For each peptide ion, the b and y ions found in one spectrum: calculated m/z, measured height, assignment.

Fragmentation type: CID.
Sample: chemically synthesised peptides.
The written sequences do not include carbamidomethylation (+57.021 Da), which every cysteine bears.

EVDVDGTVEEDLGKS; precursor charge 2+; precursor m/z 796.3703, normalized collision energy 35
  (229.12 11) <b2+>
  (234.14 16) <y2+>
  (291.17 161) <y3+>
  (344.15 93) <b3+>
  (389.18 11) <y7++>
  (404.25 129) <y4+>
  (443.21 109) <b4+>
  (489.24 10) <y9++>
  (519.28 225) <y5+>
  (558.24 177) <b5+>
  (575.27 18) <y11++>
  (615.26 57) <b6+>
  (624.80 43) <y12++>
  (648.32 281) <y6+>
  (682.31 122) <y13++>
  (716.31 282) <b7+>
  (731.85 16) <y14++>
  (743.85 190) <b14++>
  (777.36 694) <y7+>
  (815.38 187) <b8+>
  (876.43 440) <y8+>
  (944.42 157) <b9+>
  (977.48 151) <y9+>
  (1034.50 654) <y10+>
  (1073.46 151) <b10+>
  (1149.53 1000) <y11+>
  (1188.49 137) <b11+>
  (1248.60 156) <y12+>
  (1301.57 300) <b12+>
  (1358.60 182) <b13+>
  (1363.62 311) <y13+>
  (1462.69 1) <y14+>
  (1486.69 2) <b14+>

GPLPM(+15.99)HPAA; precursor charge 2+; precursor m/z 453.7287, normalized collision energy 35
  (155.08 155) <b2+>
  (161.09 4) <y2+>
  (198.11 1) <y4++>
  (258.14 94) <y3+>
  (268.17 235) <b3+>
  (320.15 41) <y6++>
  (325.16 6) <b6++>
  (365.22 12) <b4+>
  (373.69 13) <b7++>
  (376.69 150) <y7++>
  (395.20 137) <y4+>
  (409.20 304) <b8++>
  (425.22 42) <y8++>
  (512.25 29) <b5+>
  (542.24 17) <y5+>
  (639.29 1000) <y6+>
  (649.31 134) <b6+>
  (746.37 6) <b7+>
  (752.38 70) <y7+>
  (817.40 8) <b8+>
  (849.43 1) <y8+>

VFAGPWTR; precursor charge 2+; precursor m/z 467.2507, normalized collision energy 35
  (175.12 8) <y1+>
  (247.14 391) <b2+>
  (276.17 11) <y2+>
  (280.15 8) <y4++>
  (308.66 2) <y5++>
  (318.18 111) <b3+>
  (344.18 23) <y6++>
  (375.20 57) <b4+>
  (417.72 57) <y7++>
  (462.25 3) <y3+>
  (472.26 1) <b5+>
  (559.30 109) <y4+>
  (616.32 248) <y5+>
  (658.33 8) <b6+>
  (687.36 1000) <y6+>
  (759.38 6) <b7+>
  (834.43 35) <y7+>

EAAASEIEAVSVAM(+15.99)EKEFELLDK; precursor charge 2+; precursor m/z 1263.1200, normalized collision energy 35
  (375.22 34) <y3+>
  (430.19 9) <b5+>
  (488.31 112) <y4+>
  (559.24 53) <b6+>
  (617.35 61) <y5+>
  (672.32 91) <b7+>
  (734.37 9) <y12++>
  (764.42 162) <y6+>
  (777.89 13) <y13++>
  (801.36 81) <b8+>
  (827.42 33) <y14++>
  (862.94 35) <y15++>
  (872.40 179) <b9+>
  (881.41 42) <b17++>
  (893.46 156) <y7+>
  (927.46 56) <y16++>
  (971.47 229) <b10+>
  (1019.47 47) <b19++>
  (1021.56 151) <y8+>
  (1048.53 95) <y18++>
  (1058.50 57) <b11+>
  (1076.01 28) <b20++>
  (1092.04 149) <y19++>
  (1127.56 185) <y20++>
  (1132.55 88) <b21++>
  (1150.60 133) <y9+>
  (1157.57 43) <b12+>
  (1163.08 63) <y21++>
  (1190.07 109) <b22++>
  (1198.60 79) <y22++>
  (1228.61 42) <b13+>
  (1297.63 155) <y10+>
  (1368.67 691) <y11+>
  (1375.64 27) <b14+>
  (1467.74 224) <y12+>
  (1504.68 20) <b15+>
  (1554.77 1000) <y13+>
  (1632.78 17) <b16+>
  (1653.84 225) <y14+>
  (1724.88 246) <y15+>
  (1761.82 72) <b17+>
  (1853.92 209) <y16+>
  (1908.89 58) <b18+>
  (1967.00 53) <y17+>